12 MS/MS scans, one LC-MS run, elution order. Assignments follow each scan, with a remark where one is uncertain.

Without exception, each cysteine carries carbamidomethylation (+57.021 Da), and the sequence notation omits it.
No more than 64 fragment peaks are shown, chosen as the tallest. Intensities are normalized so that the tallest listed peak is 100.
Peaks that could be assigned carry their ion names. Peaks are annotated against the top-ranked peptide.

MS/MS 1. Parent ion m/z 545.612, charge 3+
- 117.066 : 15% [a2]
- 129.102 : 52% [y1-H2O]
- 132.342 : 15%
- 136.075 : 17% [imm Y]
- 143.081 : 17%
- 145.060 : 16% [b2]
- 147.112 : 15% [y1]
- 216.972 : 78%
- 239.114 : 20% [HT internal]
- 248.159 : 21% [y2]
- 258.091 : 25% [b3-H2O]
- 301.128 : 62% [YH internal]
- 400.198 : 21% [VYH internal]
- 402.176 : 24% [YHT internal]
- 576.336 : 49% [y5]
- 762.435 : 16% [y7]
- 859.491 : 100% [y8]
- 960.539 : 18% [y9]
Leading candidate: GSMVYHTPSVTLNTK, probability 0.99

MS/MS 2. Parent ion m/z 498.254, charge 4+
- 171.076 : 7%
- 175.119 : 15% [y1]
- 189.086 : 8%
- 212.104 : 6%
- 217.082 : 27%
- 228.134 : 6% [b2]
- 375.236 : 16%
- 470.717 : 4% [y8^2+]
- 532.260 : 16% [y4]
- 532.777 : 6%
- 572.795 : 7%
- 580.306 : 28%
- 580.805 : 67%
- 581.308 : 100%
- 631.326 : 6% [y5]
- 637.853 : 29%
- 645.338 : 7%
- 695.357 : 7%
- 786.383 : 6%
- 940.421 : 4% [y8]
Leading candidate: VQIM[Oxidation]GGVVLHHGDVPEMR, probability 0.90

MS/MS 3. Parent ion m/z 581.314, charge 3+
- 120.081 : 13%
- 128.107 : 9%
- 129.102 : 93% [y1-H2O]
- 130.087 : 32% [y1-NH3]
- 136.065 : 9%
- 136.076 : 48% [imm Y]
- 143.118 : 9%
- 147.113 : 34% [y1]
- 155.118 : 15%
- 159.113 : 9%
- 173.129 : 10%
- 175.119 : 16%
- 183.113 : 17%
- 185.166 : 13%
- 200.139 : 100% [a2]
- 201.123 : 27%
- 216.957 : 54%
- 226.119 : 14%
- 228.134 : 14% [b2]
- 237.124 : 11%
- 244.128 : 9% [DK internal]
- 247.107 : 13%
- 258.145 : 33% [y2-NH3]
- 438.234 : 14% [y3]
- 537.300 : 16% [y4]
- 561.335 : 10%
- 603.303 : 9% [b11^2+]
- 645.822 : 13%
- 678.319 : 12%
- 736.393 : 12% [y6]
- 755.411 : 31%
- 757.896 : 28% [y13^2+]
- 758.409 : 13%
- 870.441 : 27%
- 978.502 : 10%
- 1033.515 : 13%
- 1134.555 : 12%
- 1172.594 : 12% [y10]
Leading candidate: NIDKVAHDLAQVYQK, probability 0.90

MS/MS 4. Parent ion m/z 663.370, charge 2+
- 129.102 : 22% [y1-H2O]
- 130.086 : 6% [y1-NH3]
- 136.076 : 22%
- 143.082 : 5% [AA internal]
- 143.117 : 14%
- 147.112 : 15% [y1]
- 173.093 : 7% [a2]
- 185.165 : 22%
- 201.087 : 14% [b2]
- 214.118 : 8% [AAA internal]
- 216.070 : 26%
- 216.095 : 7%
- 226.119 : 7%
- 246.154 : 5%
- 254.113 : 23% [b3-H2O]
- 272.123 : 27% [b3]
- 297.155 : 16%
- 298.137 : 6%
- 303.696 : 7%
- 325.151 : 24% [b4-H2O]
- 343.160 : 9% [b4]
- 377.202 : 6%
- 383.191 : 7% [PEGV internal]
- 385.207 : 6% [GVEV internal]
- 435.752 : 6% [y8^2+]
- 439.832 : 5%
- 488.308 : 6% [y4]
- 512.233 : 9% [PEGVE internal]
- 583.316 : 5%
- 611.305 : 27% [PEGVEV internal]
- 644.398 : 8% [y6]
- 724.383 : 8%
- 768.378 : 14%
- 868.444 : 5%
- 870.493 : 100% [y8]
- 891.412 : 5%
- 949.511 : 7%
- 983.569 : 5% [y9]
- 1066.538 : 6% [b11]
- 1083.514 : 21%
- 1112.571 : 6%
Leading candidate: EAAALPEGVEVIK, probability 0.99

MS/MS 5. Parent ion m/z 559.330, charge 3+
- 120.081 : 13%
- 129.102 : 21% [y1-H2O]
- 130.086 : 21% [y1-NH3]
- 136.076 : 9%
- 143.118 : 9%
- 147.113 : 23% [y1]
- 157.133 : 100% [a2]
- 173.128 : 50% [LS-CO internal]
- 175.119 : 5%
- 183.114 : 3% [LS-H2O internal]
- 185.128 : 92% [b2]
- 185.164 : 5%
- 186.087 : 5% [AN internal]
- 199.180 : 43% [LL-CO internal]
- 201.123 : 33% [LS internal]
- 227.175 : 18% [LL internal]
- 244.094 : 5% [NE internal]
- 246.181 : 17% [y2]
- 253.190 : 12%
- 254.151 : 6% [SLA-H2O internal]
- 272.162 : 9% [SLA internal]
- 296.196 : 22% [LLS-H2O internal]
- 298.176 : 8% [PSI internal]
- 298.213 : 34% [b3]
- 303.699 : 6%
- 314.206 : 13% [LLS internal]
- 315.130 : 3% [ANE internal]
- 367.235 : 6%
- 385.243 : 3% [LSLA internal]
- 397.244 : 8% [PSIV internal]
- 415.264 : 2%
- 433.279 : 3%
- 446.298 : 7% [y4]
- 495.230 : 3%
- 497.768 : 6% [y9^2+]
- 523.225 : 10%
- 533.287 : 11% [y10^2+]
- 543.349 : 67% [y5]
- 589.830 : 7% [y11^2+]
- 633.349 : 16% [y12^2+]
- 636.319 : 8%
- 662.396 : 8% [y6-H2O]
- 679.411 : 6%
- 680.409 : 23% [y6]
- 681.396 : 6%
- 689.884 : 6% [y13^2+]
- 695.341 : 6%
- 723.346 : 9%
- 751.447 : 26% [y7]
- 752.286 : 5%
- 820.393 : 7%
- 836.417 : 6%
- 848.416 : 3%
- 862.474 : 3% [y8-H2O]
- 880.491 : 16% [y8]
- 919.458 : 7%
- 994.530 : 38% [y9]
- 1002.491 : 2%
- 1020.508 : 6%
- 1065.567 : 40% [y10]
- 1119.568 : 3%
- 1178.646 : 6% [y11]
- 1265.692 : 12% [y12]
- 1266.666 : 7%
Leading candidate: ALLLSLANEAHPSIVK, probability 0.99

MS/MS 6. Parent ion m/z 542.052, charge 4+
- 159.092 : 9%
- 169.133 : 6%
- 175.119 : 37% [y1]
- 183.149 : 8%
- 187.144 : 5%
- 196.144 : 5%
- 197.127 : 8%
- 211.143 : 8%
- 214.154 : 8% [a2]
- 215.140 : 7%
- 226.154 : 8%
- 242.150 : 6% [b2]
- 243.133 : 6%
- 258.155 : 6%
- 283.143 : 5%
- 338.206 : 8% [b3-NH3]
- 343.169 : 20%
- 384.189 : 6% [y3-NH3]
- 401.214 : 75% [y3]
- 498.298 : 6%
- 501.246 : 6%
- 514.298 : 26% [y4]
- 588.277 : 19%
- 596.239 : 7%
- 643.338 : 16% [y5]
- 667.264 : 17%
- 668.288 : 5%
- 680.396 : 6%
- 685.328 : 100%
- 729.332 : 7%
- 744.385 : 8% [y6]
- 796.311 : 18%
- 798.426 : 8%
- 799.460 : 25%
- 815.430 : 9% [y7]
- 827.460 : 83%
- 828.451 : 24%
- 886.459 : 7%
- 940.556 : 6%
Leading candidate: QIIEFGNPKPLLATEIPER, probability 0.90
Probably co-isolated: IRIDLSEIPSYYR, charge 3, m/z 542.29; its peaks: y3 501.246, y4 588.277, y5 685.328, b7 827.460

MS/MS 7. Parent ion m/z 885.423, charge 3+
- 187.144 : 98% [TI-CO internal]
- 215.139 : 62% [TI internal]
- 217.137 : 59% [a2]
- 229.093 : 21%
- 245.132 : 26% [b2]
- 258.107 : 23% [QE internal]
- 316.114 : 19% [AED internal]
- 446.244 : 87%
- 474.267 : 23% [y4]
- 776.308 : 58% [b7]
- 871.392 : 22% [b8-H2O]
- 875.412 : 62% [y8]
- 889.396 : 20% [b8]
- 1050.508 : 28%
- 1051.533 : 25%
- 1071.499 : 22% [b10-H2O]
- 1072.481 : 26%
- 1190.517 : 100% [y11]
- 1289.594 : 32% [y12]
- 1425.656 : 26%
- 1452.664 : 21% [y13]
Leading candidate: MIAEDSEIVTIYVGEEGSQEQAQK, probability 0.90

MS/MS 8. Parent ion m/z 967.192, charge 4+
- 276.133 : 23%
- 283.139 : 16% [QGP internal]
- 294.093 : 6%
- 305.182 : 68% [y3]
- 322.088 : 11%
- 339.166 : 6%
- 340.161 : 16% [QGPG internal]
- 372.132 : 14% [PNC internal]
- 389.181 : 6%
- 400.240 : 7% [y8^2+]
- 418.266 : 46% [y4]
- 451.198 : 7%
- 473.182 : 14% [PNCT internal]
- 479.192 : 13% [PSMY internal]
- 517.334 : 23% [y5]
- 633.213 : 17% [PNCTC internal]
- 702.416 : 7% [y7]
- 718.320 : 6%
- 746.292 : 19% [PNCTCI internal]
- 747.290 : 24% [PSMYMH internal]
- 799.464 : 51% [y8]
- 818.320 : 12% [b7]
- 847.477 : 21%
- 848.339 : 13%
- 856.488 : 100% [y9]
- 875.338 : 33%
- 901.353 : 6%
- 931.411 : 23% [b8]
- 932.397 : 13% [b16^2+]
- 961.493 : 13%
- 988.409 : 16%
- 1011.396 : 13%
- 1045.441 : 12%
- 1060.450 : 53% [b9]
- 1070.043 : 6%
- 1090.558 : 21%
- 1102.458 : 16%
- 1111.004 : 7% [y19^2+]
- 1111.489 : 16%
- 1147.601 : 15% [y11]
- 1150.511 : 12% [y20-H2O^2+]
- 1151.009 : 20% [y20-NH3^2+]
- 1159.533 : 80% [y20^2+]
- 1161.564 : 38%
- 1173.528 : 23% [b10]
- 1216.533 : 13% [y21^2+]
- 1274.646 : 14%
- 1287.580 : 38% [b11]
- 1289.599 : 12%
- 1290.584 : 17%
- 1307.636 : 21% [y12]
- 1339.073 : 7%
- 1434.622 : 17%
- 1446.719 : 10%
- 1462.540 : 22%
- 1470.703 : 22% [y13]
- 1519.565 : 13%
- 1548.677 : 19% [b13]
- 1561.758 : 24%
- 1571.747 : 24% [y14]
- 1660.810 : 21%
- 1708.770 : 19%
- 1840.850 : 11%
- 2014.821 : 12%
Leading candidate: GKPNCTCIELNFNPSMYMHTYCYQGPGQVITGK, probability 0.90

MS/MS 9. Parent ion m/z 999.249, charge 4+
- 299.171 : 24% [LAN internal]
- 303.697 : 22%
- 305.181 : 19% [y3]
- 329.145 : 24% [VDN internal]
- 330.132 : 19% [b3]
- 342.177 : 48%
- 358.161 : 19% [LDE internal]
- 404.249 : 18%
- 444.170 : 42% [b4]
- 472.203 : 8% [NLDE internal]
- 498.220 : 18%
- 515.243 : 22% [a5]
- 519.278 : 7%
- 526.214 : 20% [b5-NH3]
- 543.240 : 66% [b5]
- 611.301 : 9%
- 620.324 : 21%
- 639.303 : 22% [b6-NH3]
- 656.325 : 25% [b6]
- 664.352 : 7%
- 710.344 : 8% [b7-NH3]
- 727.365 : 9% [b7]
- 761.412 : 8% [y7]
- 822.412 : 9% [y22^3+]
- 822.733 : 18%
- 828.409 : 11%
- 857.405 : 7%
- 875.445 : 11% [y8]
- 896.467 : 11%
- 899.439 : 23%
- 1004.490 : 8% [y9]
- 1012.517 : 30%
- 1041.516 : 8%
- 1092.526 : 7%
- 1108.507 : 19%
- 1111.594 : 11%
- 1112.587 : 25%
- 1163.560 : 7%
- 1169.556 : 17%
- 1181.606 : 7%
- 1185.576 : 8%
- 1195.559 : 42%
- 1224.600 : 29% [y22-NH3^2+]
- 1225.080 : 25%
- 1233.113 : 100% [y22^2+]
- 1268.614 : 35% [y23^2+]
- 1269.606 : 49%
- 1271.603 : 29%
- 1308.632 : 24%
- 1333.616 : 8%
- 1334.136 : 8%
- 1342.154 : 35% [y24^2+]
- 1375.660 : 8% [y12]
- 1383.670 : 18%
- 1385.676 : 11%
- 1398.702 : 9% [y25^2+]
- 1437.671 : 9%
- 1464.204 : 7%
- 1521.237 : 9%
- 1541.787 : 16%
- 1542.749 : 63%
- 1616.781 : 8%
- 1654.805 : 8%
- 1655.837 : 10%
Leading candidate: DVDNVLANLDEIFAPGQLNHSDQINEKENSQQITGK, probability 0.90

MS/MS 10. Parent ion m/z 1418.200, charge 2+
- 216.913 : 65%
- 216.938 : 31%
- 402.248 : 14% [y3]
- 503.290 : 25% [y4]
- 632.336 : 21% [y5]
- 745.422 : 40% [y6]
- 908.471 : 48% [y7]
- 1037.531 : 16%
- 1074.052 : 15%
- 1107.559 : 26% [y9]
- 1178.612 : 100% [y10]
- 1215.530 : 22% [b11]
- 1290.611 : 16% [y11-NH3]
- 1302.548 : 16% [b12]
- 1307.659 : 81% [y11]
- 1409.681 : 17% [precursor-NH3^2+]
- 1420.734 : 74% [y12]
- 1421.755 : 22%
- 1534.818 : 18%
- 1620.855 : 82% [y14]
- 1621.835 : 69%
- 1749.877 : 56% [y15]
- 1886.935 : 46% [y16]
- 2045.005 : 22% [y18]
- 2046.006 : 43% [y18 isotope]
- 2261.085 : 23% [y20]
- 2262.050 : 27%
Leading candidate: GFAWLDTGTHESLLEAAQYIETVQR, probability 0.99

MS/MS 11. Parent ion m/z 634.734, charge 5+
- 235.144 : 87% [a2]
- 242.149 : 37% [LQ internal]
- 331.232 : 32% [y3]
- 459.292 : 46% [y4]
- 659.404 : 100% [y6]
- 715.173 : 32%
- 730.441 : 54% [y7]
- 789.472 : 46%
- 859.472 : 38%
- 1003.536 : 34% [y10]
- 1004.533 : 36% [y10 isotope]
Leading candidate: VYATYTQEQVDKIVAAMALAGSEASLQLAK, probability 0.60 or anything else, probability 0.40

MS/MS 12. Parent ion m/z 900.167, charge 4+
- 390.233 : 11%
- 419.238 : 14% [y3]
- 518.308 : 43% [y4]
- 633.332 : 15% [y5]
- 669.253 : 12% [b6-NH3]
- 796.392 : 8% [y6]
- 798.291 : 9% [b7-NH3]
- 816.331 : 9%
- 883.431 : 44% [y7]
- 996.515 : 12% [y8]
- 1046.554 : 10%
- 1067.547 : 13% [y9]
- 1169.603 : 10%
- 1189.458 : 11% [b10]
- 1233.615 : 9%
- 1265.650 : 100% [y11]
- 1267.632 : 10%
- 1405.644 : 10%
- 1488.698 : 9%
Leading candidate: DNQQEAEPNYWIEDDSWLVPTAISYDVPFR, probability 0.90

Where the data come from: Species of origin: Streptococcus mutans serotype C. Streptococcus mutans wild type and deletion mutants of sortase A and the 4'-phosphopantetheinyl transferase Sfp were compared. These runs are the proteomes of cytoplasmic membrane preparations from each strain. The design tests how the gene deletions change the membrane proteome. Sample conditions: material: cytoplasmic membrane; medium: Terleckyj defined medium; genotype: srtA deletion. Proteolytic enzyme: trypsin. Recorded on Q Exactive HF.